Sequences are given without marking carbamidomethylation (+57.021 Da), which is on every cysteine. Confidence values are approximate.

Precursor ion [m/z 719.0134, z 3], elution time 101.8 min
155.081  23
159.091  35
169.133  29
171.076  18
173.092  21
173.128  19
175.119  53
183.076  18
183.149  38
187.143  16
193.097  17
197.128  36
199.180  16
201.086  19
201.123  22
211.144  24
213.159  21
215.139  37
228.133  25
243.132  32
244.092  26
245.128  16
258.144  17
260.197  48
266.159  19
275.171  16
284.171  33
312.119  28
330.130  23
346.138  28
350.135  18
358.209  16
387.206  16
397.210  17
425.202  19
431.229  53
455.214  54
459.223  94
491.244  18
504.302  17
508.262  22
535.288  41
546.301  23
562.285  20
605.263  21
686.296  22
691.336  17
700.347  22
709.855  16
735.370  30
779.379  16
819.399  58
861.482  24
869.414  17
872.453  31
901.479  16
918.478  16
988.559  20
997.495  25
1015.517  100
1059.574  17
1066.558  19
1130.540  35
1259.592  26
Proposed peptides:
1. Q(deam)AEIENPLEDPVTGDYVHK [secure]
Modifications: deamidation on Q1
Bonds covered: 9 of 18
Protein: V-type proton ATPase 116 kDa subunit a 1 (Atp6v0a1, Q9Z1G4)
Location: 206-224
Protein's organism: Mus musculus
Order taken from the database: Q1-A2, I4-N6, P7-L8, P11-V12, T13-D15, Y16-V17, H18-K19
Identified fragments:
173.09 → a2
183.08 → b2-H2O
201.09 → b2
258.14 → internal VTG
266.16 → y2-H2O
284.17 → y2
312.12 → b3-H2O
330.13 → b3
425.20 → b4-H2O
455.21 → internal PLED
508.26 → y9^2
546.30 → y4
686.30 → b6
700.35 → y6-H2O
735.37 → y13^2
819.40 → y7
997.50 → y9-H2O
1015.52 → y9
1130.54 → y10
1259.59 → y11

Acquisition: Sample species: Mus musculus. The sample: genotype: wild type. Proteolysis was carried out with trypsin. Mass spectrometer Q Exactive Plus, fragmentation HCD.